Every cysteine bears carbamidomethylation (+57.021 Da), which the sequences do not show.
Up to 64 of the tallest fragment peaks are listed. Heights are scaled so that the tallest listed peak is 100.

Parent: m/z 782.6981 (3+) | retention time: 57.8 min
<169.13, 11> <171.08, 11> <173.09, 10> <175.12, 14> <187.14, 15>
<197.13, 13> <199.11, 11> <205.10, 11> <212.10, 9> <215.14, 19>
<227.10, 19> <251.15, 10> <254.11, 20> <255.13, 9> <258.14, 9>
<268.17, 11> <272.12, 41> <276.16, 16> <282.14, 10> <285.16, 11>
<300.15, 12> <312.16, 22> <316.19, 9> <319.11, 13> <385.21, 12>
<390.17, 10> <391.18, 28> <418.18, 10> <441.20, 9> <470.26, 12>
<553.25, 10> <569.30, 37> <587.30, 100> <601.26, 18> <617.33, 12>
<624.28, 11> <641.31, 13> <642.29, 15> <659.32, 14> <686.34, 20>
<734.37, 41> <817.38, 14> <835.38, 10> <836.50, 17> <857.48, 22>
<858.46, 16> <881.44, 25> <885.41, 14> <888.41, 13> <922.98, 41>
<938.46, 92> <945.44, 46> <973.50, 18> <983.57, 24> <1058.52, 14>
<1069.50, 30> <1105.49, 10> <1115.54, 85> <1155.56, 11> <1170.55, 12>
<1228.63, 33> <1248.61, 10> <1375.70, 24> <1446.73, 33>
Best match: ATIGNMAPEYGATMGFFPVDEK - near certain
Modifications: none; Chemical formula: C105H156N24O33S2; Calculated mass: 2345.0708 Da; Mass error: +0.7 ppm; Matched intensity: 45%; Bond coverage: 12 of 21; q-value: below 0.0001; Source protein: Aconitate hydratase (acnA, Q0K8F1); Location: 298-319; Residues the ladder does not order: A1-T2, I3-A7, P8-E9, Y10-G11, P18-V19, E21-K22
Peak labels: internal PV-28 at 169.13, b_2 at 173.09, internal TI-28 at 187.14, internal PV at 197.13, internal PE-28 at 199.11, internal TI at 215.14, internal PE at 227.10, y_2-18 at 258.14, b_3-18 at 268.17, y_2 at 276.16, internal IGN at 285.16, internal PVD at 312.16, internal PEY at 390.17, y_3 at 391.18, internal PVDE at 441.20, y_5 at 587.30, b_7-18 at 641.31, b_7-17 at 642.29, b_7 at 659.32, y_6 at 734.37, y_15-18^2+ at 835.38, y_7 at 881.44, b_9 at 885.41, y_8 at 938.46, y_9 at 1069.50, b_11 at 1105.49, y_10 at 1170.55

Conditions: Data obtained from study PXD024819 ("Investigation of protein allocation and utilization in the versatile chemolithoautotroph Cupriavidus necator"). The sample was taken from Cupriavidus necator H16. Sample details: strain: H16 (DSM 428); genome: GCA_000009285.2; material: whole cells; setting: chemostat steady state; medium: minimal medium, ammonium limitation (fructose carbon source); dilution rate: 0.20 per hour. Digestion protease: trypsin. Fragmentation was carried out by HCD, with Q Exactive HF as the instrument.